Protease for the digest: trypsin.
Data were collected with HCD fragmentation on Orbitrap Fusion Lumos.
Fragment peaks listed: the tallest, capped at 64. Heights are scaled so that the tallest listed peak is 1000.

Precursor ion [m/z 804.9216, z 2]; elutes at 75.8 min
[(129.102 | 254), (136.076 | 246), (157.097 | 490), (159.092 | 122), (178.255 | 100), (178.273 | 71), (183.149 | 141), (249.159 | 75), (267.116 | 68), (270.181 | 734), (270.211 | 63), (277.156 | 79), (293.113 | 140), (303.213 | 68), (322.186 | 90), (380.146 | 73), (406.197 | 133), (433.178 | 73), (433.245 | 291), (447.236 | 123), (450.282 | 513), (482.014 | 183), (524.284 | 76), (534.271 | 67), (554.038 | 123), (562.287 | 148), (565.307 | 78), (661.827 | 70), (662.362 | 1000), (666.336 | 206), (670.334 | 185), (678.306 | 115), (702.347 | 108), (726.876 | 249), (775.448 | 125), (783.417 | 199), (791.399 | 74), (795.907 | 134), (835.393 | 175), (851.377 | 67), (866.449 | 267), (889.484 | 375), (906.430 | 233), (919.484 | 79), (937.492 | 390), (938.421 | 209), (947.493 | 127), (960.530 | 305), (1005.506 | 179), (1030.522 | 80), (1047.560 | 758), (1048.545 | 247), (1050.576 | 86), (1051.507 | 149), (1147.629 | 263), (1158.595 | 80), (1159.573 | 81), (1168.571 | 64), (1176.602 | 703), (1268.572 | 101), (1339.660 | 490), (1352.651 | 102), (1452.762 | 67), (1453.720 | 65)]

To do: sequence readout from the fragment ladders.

Precursor: m/z 804.9216; charge: 2+; neutral mass: 1607.829 Da.

y series (read from the C-terminus; start 19.018, water plus a proton):
y2 303.213: +284.195 = perhaps K + R (order unknown)
y3 450.282: +147.069 = F
y4 565.307: +115.025 = D
y5 662.362: +97.055 = P
y6 775.448: +113.086 = L/I
y7 889.484: +114.036 = N
y8 960.530: +71.046 = A
y9 1047.560: +87.030 = S
y10 1176.602: +129.042 = E
y11 1339.660: +163.058 = Y
y12 1452.762: +113.102 = L/I
Last y ion to MH+: 156.07 = perhaps G + V (order unknown)

b series, N-terminal end first, starting from the mass of a proton (1.007):
b 157.097: +156.090 = perhaps R, or G + V (order unknown)
b 270.181: +113.084 = L/I
b 433.245: +163.064 = Y
b 562.287: +129.042 = E
b 947.493: +385.206 = an unresolved gap
b 1159.573: +212.080 = perhaps D + P (order unknown)
From the last b ion up to MH+ less water: 431.25 = an unresolved gap

The steps fix [156.090]LYESANLPDF[284.195], where a mass stands for residues that they leave open. Read L as L or I.

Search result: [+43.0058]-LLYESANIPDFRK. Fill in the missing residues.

156.090 = [+43.0058]-L (calculated 156.090)
284.195 = RK (calculated 284.196)
The peptide's calculated mass is 1607.831 Da.

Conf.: high, 90%
Peak identities: y2 303.21, y3 450.28, y4 565.31, y5 662.36, y6 775.45, y7 889.48, y8 960.53, y9 1047.56, y9^2 524.28, y10 1176.60, y11 1339.66, y11^2 670.33, y12 1452.76, y12^2 726.88, b1 157.10, b2 270.18, b3 433.25, b4 562.29, b8 947.49, b10 1159.57, y9-17 1030.52, y10-18 1158.60, y11-17^2 661.83, b6-18 702.35, a1 129.10, a8 919.48, precursor-18^2 795.91, internal LY-28 249.16, internal LY 277.16, internal YE 293.11, internal YES 380.15, internal LYE 406.20, imm Y 136.08